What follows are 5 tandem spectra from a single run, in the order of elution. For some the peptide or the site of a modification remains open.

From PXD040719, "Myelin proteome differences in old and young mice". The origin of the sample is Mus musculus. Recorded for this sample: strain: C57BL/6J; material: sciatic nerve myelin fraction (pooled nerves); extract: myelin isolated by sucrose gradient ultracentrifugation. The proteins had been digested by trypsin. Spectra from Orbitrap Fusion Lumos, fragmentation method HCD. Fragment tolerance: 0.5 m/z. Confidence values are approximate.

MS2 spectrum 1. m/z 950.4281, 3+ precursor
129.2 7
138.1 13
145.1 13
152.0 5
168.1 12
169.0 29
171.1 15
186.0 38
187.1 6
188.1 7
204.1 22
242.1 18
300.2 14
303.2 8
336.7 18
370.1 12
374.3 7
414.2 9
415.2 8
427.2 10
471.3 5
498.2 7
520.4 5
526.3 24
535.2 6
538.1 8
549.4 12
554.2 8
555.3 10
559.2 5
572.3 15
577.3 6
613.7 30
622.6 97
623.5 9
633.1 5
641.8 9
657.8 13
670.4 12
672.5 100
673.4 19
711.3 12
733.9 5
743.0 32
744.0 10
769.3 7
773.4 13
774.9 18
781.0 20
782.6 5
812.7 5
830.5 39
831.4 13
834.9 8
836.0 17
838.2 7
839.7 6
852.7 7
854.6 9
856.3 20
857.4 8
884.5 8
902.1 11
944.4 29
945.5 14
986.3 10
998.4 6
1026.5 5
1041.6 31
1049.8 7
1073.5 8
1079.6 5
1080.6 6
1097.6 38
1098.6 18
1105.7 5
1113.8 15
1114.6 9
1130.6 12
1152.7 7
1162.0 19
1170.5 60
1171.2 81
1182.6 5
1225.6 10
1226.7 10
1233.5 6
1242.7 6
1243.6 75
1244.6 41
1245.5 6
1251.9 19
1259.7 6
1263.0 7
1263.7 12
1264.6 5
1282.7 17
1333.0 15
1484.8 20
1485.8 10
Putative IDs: no reliable match

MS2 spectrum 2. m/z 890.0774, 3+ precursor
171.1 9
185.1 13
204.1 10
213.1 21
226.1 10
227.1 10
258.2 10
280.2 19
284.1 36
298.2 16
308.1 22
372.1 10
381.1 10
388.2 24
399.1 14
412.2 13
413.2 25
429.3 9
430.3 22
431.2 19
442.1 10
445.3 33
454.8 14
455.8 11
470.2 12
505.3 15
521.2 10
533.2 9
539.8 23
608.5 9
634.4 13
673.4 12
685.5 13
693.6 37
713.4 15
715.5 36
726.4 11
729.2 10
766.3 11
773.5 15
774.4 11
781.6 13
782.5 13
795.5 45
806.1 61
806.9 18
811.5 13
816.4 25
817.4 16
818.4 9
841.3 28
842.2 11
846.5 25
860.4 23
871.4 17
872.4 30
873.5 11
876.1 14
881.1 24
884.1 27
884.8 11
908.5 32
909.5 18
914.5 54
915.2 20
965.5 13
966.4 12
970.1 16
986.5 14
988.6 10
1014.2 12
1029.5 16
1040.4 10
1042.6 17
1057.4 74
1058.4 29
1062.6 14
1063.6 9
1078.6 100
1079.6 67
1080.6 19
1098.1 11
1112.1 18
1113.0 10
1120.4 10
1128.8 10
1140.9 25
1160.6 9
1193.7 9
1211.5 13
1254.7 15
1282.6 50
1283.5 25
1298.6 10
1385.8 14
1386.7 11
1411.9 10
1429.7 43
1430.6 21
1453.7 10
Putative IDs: unassigned

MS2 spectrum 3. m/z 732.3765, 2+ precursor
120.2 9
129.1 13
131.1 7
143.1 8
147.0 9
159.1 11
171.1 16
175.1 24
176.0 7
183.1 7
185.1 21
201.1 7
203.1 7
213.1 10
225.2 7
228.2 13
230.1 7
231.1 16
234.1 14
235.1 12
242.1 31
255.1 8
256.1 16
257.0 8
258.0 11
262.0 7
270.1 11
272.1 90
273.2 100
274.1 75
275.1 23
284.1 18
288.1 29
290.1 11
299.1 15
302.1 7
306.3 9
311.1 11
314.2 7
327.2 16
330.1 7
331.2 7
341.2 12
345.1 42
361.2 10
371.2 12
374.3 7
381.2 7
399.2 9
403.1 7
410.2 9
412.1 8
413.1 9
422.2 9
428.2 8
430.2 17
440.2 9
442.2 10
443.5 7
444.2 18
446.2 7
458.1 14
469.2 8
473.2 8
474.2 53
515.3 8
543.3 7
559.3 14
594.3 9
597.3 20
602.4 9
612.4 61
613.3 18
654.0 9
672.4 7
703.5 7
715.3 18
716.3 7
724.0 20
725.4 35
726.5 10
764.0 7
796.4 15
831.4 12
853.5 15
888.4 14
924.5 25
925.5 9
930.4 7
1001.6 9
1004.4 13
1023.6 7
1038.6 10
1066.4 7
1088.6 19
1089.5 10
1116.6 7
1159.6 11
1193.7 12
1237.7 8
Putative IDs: none found

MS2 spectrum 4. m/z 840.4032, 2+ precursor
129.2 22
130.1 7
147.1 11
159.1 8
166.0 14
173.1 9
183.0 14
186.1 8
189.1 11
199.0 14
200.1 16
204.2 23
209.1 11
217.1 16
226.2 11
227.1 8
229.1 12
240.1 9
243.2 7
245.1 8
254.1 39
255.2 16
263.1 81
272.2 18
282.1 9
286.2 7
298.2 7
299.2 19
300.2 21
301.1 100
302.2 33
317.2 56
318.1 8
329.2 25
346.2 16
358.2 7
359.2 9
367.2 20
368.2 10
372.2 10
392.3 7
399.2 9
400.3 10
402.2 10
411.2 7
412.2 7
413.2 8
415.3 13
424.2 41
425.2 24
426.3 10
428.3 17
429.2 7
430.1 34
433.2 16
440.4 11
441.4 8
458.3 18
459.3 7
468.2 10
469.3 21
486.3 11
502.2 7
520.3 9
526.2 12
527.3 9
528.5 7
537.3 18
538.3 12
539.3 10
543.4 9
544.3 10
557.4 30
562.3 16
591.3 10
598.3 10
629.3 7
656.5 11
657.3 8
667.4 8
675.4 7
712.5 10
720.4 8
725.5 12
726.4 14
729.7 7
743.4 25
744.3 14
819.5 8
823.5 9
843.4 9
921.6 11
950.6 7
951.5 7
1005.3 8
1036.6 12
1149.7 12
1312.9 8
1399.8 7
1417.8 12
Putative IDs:
- DTTDELSVVEAKEPF: 99%
Modifications: none
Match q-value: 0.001
Identified fragments: 166.0 = y1 | 263.1 = y2 | 392.3 = y3 | 520.3 = y4 | 591.3 = y5 | 720.4 = y6 | 819.5 = y7 | 217.1 = b2 | 433.2 = b4 | 562.3 = b5 | 675.4 = b6 | 1417.8 = b13 | 245.1 = y2-18 | 502.2 = y4-18 | 199.0 = b2-18 | 300.2 = b3-18 | 415.3 = b4-18 | 544.3 = b5-18 | 843.4 = b8-18 | 1399.8 = b13-18 | 189.1 = a2

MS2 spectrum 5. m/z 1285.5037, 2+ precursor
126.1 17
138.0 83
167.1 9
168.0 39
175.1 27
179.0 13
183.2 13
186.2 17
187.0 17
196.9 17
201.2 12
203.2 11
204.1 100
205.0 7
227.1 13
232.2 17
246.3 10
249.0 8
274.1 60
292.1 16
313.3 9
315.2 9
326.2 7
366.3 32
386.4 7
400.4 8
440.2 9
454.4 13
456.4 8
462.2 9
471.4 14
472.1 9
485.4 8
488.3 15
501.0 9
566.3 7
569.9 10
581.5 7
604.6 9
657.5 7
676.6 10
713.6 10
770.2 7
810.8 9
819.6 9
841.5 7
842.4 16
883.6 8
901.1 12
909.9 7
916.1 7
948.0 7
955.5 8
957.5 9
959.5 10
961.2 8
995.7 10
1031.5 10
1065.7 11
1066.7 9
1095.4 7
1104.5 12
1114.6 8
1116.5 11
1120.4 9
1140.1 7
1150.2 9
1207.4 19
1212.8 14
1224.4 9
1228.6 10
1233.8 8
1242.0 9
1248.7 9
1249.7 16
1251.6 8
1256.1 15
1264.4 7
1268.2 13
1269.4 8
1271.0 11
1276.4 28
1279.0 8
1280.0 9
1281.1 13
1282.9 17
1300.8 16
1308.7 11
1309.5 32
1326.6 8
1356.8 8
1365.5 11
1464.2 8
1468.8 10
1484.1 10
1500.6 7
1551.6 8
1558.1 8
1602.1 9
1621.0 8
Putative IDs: unassigned